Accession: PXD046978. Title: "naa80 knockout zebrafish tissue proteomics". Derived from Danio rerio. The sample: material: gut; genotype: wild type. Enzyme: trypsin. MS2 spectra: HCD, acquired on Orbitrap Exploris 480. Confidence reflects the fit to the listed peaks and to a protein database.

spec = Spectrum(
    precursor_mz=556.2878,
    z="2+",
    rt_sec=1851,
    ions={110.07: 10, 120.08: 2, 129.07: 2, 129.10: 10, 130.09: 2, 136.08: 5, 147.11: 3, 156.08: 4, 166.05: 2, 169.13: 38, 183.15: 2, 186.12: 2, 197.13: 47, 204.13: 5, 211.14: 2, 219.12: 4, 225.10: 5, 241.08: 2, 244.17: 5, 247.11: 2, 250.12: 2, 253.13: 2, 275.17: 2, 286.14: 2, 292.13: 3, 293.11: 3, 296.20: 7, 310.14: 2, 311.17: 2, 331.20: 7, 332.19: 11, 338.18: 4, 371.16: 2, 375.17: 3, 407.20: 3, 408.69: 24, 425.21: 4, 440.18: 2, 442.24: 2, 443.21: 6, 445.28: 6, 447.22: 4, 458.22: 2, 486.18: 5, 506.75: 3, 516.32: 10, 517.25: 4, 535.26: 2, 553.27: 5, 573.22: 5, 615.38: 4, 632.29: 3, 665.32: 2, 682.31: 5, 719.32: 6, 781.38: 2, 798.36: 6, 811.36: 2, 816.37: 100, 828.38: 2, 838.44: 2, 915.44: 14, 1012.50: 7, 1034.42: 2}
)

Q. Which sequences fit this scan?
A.
1. VPVPSDADSPK, probability 99%

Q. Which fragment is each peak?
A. {"129.10": "y1-H2O", "130.09": "y1-NH3", "147.11": "y1", "169.13": "a2", "197.13": "b2", "244.17": "y2", "296.20": "b3", "331.20": "y3", "371.16": "internal PSDA", "408.69": "y8²⁺", "458.22": "y9²⁺", "486.18": "internal PSDAD", "506.75": "y10²⁺", "573.22": "internal PSDADS", "632.29": "y6", "719.32": "y7", "781.38": "b8", "798.36": "y8-H2O", "816.37": "y8", "915.44": "y9", "1012.50": "y10"}